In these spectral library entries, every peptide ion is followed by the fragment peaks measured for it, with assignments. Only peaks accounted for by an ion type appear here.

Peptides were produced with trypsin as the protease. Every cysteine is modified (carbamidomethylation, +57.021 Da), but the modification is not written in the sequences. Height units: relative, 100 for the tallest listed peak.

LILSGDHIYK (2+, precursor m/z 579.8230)
227.1792|6.5 = b2
310.1714|9.0 = y2
340.2580|6.5 = b3
366.6824|5.9 = y6^2
397.1416|15.6 = int SGDH
401.1870|4.1 = y7-H2O^2
466.7469|3.8 = y8^2
514.2781|4.5 = y9-H2O^2
523.2860|4.4 = y9^2
560.3123|22.1 = y4
708.4008|6.9 = a7
715.3522|6.2 = y6-NH3
732.3608|34.8 = y6
736.3873|3.3 = b7
819.3978|100.0 = y7
831.4752|2.8 = b8-H2O
914.4785|14.4 = y8-H2O
932.4762|87.7 = y8
1158.6482|13.4 = precursor
Conf.: 99%

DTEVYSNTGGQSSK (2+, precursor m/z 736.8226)
328.1083|43.0 = b3-H2O
346.1189|90.8 = b3
432.2028|3.7 = y4-NH3
445.1882|83.6 = b4
449.2333|4.0 = y4
506.2522|11.0 = y5
514.7339|11.6 = y10^2
563.2679|39.9 = y6
580.2544|15.4 = a5
608.2480|29.0 = b5
619.7800|3.8 = y12-H2O^2
620.2813|5.7 = y12-NH3^2
628.7866|8.7 = y12^2
646.3073|5.8 = y7-H2O
664.3196|28.7 = y7
695.2930|7.7 = b6
728.2971|6.3 = precursor-NH3^2
778.3661|29.4 = y8
865.3975|100.0 = y9
1028.4594|51.4 = y10
1127.5242|10.7 = y11
Conf.: 99%

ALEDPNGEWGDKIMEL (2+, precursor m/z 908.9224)
243.1297|8.8 = y2-H2O
261.1404|3.0 = y2
392.1788|5.4 = y3
429.1923|12.0 = b4
505.2654|1.1 = y4
526.2513|1.2 = b5
640.2873|3.8 = b6
686.3200|1.4 = y12-NH3^2
697.3093|2.4 = b7
748.3812|1.1 = y6
805.4128|5.8 = y7
826.3533|7.6 = b8
834.3674|1.5 = b15-H2O^2
843.3746|7.6 = b15^2
991.4912|3.2 = y8
1012.4332|3.3 = b9
1177.5471|2.3 = y10
1388.6371|13.2 = y12
1397.6689|2.7 = a13
1425.6571|6.7 = b13
1503.6740|5.8 = y13
1632.7173|7.8 = y14
1667.7268|3.0 = b15-H2O
1668.7200|3.8 = b15-NH3
1685.7412|18.9 = b15
1816.8344|100.0 = precursor
Conf.: 99%